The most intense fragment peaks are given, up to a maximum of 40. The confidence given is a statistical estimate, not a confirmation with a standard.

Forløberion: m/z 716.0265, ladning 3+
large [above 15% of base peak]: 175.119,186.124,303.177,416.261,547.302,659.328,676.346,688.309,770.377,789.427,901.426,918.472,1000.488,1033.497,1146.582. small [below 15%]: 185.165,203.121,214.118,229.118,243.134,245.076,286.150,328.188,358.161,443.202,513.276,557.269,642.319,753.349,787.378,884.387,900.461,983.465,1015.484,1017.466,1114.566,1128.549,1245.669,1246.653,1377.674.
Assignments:
mz,ion
175.119,y1
186.124,a2
214.118,b2
229.118,internal LD
243.134,internal EL
245.076,internal DE
286.150,y2-17
303.177,y2
328.188,internal VLD
358.161,internal LDE
416.261,y3
513.276,b5
547.302,y4
642.319,b6
676.346,y5
753.349,b7-17
770.377,b7
789.427,y6
884.387,b8-17
900.461,y7-18
901.426,b8
918.472,y7
983.465,b9-17
1000.488,b9
1015.484,y8-18
1033.497,y8
1146.582,y9
Ranking: {"NVKGNEQMVLDELEMLQR": "firm"}
Intensity explained: 86%; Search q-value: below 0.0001; Species: Sordaria macrospora; Observed mass: 2145.058 Da; Residues the ladder does not order: N1-V2, K3-N5

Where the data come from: The sample analysed here came from Sordaria macrospora. Sample conditions: strain: R19027 (wild type); genotype: wild type; genome: PRJNA391581; material: mycelium; time: 7 days; medium: BMM liquid medium; method: trypsin digestion, pH 8. Protease used: trypsin.